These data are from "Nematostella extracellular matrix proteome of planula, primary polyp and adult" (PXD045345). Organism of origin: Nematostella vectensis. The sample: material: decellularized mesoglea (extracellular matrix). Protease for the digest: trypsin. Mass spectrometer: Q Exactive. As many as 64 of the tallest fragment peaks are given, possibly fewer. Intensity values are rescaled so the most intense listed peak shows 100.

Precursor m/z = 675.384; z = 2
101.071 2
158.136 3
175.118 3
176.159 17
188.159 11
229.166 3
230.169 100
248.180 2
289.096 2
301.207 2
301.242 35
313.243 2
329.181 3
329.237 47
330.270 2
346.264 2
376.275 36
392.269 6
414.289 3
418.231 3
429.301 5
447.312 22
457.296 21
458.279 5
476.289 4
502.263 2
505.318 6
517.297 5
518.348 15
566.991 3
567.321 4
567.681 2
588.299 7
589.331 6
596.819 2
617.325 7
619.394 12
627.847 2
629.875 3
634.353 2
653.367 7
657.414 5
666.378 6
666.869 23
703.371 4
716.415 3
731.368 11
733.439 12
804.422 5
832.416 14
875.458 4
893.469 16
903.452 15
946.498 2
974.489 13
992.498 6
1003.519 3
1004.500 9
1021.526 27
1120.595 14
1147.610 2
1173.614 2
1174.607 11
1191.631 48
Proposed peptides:
1. (+229.16)-VQC(+57.02)NTAAK(+229.16) (confidence 99%)
Modified residues: a TMT 6/10/11-plex tag on the N-terminus, carbamidomethylation on C3 and a TMT 6/10/11-plex tag on K8
Formula: C51[13C]8H102N14[15N]2O17S
Calculated monoisotopic mass: 1348.7539 Da
Bond coverage: 7 of 7
Source protein: HP domain-containing protein (NEMVEDRAFT_v1g203827, A7RY13)
Protein positions: 488-495
Species: Nematostella vectensis
Neutral mass: 1348.753 Da
Order not fixed by the main ion series: none
Peaks accounted for:
imm. Q 101.071
tag ion 230.169
internal QC(+57.02) 289.096
a1 301.242
b1 329.237
y1 376.275
a2 429.301
y2 447.312
b2 457.296
y7-H2O 2+ 502.263
y3 518.348
a3 589.331
b3 617.325
y4 619.394
p-H2O 2+ 666.378
p-NH3 2+ 666.869
a4 703.371
y5-NH3 716.415
b4 731.368
y5 733.439
a5 804.422
b5 832.416
y6-H2O 875.458
y6 893.469
b6 903.452
a7 946.498
b7 974.489
y7-H2O 1003.519
y7-NH3 1004.500
y7 1021.526